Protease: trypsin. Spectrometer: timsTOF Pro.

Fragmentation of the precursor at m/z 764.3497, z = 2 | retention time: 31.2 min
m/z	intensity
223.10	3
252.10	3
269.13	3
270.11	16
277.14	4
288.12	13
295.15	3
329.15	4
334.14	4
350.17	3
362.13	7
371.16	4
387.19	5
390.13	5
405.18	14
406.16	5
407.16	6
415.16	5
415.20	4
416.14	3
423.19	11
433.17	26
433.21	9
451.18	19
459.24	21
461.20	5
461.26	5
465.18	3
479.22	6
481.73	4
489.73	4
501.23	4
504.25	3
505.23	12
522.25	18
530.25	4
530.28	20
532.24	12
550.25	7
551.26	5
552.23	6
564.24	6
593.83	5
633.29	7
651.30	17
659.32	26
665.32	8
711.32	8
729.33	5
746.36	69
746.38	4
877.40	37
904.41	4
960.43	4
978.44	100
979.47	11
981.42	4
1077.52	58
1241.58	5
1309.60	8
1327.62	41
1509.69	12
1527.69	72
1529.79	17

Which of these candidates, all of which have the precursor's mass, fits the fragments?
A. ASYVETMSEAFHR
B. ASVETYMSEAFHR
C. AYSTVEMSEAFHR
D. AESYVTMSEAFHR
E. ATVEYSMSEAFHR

Answer: D

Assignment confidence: 99%
Peak identities:
y8	978.44
precursor	1527.69
y6	746.36
y9	1077.52
y11	1327.62
y7	877.40
b4-18	433.17
y5	659.32
y3	459.24
y4	530.28
b4	451.18
a5	522.25
b6	651.30
b3-18	270.11
b3	288.12
b5-18	532.24
a4	423.19
y11-18	1309.60
b5	550.25
b6-18	633.29
y6-17	729.33
y8-18	960.43
y9-18^2	530.25
y8^2	489.73
y2-17	295.15
int SYV	350.17